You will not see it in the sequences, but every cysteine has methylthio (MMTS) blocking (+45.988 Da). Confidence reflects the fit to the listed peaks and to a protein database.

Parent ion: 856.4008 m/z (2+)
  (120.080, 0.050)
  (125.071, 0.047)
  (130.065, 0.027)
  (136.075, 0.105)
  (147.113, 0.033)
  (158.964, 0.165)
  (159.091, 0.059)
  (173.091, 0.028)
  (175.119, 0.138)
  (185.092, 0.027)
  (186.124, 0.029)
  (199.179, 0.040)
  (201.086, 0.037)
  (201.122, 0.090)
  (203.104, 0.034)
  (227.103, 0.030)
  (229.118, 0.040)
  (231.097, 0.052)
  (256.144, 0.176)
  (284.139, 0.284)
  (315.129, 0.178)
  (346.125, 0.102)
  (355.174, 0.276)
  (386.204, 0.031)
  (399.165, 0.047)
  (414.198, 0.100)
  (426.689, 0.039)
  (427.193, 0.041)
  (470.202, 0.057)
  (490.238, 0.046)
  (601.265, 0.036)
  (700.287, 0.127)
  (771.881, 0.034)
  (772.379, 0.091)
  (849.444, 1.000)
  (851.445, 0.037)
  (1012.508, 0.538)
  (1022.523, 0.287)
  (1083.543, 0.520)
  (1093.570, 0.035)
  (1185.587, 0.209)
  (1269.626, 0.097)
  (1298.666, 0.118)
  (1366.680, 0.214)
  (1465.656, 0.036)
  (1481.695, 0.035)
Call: TEDPWAYPTALYER
Probability correct: 0.99
Monoisotopic mass: 1710.7890 Da; Precursor mass error: -1.1 ppm; Bond coverage: 7 of 13; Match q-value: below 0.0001; From protein: IML2-like protein YKR018C (YKR018C, P36114); Residues: 661-674; Neutral mass: 1710.787 Da; Residues whose order the peaks leave open: T1-E2, P8-E13
Peak identities:
136.08  Y immonium
159.09  W immonium
173.09  internal TA
175.12  y1+
203.10  a2+
231.10  b2+
256.14  internal PW-CO
284.14  internal PW
346.13  b3+
355.17  internal PWA
399.17  internal DPW
470.20  internal DPWA
700.29  b6+
849.44  y7+
1012.51  y8+
1083.54  y9+
1269.63  y10+
1366.68  y11+
1481.70  y12+

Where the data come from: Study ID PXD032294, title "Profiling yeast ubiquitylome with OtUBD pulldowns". The sample derives from Saccharomyces cerevisiae. Cleaved with trypsin. Mass spectrometer: Q Exactive.